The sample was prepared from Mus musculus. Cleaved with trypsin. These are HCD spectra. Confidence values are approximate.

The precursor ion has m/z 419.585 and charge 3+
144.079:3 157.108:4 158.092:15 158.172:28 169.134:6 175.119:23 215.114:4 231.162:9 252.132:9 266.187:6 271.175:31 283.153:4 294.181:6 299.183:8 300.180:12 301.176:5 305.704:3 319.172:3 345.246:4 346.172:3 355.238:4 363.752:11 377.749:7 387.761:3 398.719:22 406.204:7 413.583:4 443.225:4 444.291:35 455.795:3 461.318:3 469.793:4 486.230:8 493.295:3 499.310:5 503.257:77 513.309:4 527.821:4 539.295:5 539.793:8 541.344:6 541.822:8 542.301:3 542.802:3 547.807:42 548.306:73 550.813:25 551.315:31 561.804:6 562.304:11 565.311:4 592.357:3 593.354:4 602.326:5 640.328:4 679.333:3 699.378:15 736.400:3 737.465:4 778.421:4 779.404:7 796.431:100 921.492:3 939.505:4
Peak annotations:
175.119  y1
319.172  y3
406.204  y4
503.257  y5
252.132  y5 2+
602.326  y6
699.378  y7
796.431  y8
398.719  y8 2+
461.318  b1
231.162  b1 2+
377.749  b4 2+
469.793  b6 2+
513.309  b7 2+
541.822  b8 2+
157.108  y1-H2O
158.092  y1-NH3
215.114  y2-NH3
486.230  y5-NH3
778.421  y8-H2O
779.404  y8-NH3
541.344  b2-NH3
271.175  b2-NH3 2+
737.465  b4-NH3
413.583  precursor-H2O 3+
294.181  internal PPV
Peptide: [TMTpro]-RPPVPSSGR
ID confidence: 0.99
Intensity explained: 50% | Cleavages seen: 8 of 8 | Protein's organism: Mus musculus | Residues the ladder does not order: none